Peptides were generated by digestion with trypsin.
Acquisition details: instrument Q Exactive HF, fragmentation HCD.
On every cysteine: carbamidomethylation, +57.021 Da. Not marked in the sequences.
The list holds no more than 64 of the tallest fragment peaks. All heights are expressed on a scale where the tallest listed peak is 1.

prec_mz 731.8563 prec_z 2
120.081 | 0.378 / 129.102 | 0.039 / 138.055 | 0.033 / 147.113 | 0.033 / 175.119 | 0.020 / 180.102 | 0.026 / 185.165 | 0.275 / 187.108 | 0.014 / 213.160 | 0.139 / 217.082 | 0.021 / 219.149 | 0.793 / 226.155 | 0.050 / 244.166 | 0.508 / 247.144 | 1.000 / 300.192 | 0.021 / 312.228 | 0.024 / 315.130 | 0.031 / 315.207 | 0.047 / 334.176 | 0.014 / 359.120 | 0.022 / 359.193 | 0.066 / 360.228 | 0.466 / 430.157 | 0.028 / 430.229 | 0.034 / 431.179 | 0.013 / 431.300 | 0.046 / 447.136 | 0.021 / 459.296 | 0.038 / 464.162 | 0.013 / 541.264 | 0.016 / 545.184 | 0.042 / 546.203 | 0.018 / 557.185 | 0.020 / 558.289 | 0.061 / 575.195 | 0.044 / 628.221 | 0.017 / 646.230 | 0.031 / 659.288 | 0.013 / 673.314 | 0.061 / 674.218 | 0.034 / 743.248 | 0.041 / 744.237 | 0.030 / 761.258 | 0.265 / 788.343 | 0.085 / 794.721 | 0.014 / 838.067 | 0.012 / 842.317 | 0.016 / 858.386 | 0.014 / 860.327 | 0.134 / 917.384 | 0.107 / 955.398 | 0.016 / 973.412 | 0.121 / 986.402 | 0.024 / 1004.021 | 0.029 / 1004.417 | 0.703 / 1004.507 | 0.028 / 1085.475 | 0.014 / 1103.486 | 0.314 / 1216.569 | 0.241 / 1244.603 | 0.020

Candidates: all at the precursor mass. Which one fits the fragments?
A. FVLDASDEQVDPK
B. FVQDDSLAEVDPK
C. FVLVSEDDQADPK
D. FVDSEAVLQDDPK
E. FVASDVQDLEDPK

Chosen: C (FVLVSEDDQADPK). Matched b and y ions: 7 for A, 5 for B, 14 for C, 5 for D and 5 for E.

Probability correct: 0.99
Fragment matches: 147.113 [y1] | 244.166 [y2] | 359.193 [y3] | 430.229 [y4] | 558.289 [y5] | 673.314 [y6] | 788.343 [y7] | 917.384 [y8] | 1004.417 [y9] | 1103.486 [y10] | 1216.569 [y11] | 247.144 [b2] | 360.228 [b3] | 459.296 [b4] | 129.102 [y1-H2O] | 226.155 [y2-H2O] | 541.264 [y5-NH3] | 986.402 [y9-H2O] | 1085.475 [y10-H2O] | 219.149 [a2] | 431.300 [a4] | 185.165 [int(VL-CO)] | 187.108 [int(VS)] | 213.160 [int(VL)] | 217.082 [int(SE)] | 300.192 [int(LVS)] | 312.228 [int(VLV)] | 315.130 [int(DQA)] | 359.120 [int(DDQ)] | 430.157 [int(DDQA)] | 431.179 [int(VSED)] | 447.136 [int(SEDD)] | 120.081 [imm F]